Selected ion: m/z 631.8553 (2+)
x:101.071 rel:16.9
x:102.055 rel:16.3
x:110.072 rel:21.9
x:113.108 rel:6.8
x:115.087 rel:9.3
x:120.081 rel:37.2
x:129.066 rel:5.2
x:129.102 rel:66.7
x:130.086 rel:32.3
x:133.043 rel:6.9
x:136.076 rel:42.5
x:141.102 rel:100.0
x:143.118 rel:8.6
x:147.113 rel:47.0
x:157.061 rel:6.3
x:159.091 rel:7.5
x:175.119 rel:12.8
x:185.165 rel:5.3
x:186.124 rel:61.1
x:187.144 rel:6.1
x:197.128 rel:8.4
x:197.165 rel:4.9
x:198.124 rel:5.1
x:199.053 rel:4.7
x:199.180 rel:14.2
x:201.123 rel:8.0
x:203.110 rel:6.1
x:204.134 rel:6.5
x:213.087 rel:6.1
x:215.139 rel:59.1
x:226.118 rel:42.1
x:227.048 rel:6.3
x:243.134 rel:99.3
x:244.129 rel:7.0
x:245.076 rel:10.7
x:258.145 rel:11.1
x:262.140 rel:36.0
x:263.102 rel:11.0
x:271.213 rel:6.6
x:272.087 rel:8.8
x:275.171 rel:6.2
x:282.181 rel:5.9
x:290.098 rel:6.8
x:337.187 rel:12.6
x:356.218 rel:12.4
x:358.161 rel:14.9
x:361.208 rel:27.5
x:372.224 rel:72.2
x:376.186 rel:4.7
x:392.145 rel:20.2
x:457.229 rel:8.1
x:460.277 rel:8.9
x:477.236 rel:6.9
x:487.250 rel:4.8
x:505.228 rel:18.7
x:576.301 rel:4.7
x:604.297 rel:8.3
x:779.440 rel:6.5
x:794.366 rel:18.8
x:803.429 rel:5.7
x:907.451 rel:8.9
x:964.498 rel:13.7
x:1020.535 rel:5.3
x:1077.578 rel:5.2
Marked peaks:
m/z 147.113: y1 +K
m/z 262.140: y2 +D
m/z 361.208: y3 +V
m/z 460.277: y4 +V
m/z 964.498: y8
m/z 1077.578: y9 +L
m/z 186.124: b1 +(cam)-K
m/z 803.429: b6
m/z 129.102: y1-H2O
m/z 130.086: y1-NH3
m/z 244.129: y2-H2O
m/z 282.181: b2-NH3
m/z 271.213: a2
m/z 358.161: int(DEL)
m/z 376.186: int(LFD)
m/z 392.145: int(FDE)
m/z 457.229: int(DELV)
m/z 505.228: int(LFDE)
m/z 102.055: imm. E
m/z 120.081: imm. F
ID: (cam)-KLFDELVVDK
ID confidence: fair, 65%
Other contenders: K(cam)LFDELVVDK - speculative, 20%

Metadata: Sample source (organism): Rattus norvegicus. Experimental condition: method: nanoLC-MS/MS, data-dependent acquisition, label-free. Protease: trypsin.